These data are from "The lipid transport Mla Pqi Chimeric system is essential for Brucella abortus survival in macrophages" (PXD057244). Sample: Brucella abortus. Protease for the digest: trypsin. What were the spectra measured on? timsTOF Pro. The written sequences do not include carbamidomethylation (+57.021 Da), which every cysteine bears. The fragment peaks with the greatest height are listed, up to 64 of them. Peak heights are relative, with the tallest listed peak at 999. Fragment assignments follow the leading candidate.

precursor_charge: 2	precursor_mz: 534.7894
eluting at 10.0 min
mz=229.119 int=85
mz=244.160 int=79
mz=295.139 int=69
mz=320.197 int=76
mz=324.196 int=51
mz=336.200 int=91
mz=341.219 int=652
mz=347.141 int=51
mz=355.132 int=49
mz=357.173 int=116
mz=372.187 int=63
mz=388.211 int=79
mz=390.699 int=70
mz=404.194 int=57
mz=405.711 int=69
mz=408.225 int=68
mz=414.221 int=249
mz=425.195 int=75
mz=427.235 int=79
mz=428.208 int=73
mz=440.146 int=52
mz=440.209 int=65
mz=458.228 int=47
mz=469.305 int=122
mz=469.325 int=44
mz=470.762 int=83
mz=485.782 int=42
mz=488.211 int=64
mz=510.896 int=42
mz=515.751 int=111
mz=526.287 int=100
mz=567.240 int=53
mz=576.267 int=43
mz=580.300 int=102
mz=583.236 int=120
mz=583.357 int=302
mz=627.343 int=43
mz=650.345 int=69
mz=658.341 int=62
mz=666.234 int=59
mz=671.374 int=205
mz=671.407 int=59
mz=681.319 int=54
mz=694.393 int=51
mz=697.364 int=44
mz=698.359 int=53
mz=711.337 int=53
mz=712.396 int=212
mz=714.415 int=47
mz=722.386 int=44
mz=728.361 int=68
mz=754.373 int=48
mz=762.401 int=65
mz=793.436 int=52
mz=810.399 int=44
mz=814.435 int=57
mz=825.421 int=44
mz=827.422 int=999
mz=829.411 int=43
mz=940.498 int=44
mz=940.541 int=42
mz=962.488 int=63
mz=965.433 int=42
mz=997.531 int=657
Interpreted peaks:
m/z 341.219: y3
m/z 469.305: y4
m/z 583.357: y5
m/z 712.396: y6
m/z 827.422: y7
m/z 414.221: y7++
m/z 940.498: y8
m/z 470.762: y8++
m/z 997.531: y9
m/z 357.173: b4
m/z 728.361: b7
m/z 825.421: b8
m/z 324.196: y3-NH3
m/z 694.393: y6-H2O
m/z 810.399: y7-NH3
m/z 405.711: y7-NH3++
m/z 583.236: b6-NH3
m/z 711.337: b7-NH3
m/z 229.119: int LD
m/z 372.187: int ENK
Hits:
- AGLDENKPPK, confident
Molecular formula: C46H77N13O16
Share of listed intensity explained: 59%
Bonds covered: 8 of 9
Species: Brucella abortus